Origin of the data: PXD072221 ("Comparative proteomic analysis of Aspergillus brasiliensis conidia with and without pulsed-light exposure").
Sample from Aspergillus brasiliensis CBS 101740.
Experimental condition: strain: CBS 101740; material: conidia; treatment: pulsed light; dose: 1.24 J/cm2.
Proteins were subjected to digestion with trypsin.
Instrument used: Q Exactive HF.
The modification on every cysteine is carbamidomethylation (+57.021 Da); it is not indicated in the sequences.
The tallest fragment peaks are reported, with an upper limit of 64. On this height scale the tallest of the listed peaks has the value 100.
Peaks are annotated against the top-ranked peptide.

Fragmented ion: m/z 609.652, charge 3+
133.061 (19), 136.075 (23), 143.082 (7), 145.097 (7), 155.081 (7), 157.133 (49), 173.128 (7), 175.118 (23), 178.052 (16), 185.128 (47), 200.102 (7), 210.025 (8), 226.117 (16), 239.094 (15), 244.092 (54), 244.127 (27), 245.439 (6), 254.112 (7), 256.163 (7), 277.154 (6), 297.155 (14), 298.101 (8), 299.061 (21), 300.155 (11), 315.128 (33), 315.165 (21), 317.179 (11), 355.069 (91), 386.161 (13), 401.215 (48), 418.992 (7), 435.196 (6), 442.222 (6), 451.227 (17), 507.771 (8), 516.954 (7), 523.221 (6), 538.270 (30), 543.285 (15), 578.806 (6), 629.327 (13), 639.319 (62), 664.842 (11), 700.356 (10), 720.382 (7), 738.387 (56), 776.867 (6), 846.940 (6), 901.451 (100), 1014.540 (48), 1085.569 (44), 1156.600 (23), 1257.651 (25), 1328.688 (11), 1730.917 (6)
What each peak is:
ion	m/z
y1	175.118
y3	401.215
y4	538.270
y5	639.319
y6	738.387
y7	901.451
y7^2	451.227
y8	1014.540
y8^2	507.771
y9	1085.569
y9^2	543.285
y10	1156.600
y10^2	578.806
y11	1257.651
y11^2	629.327
y12	1328.688
y12^2	664.842
b2	185.128
b3	300.155
y6-18	720.382
y7-18^2	442.222
a2	157.133
internal AA	143.082
internal QA	200.102
internal AAT-18	226.117
internal DQ	244.092
internal AAT	244.127
internal AAL	256.163
internal LY	277.154
internal ADQ	315.128
internal AATA	315.165
imm Y	136.075
Sequence: LADQAATAALYVTHPER (0.99)
Cleavages seen: 13 of 16 | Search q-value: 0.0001 | Source protein: Eisosome protein 1 (ASPBRDRAFT_45014, A0A1L9UGF9) | Position in protein: 24-40 | Precursor neutral mass: 1825.934 Da | Residues the ladder does not order: L1-A2, Q4-A5, P15-E16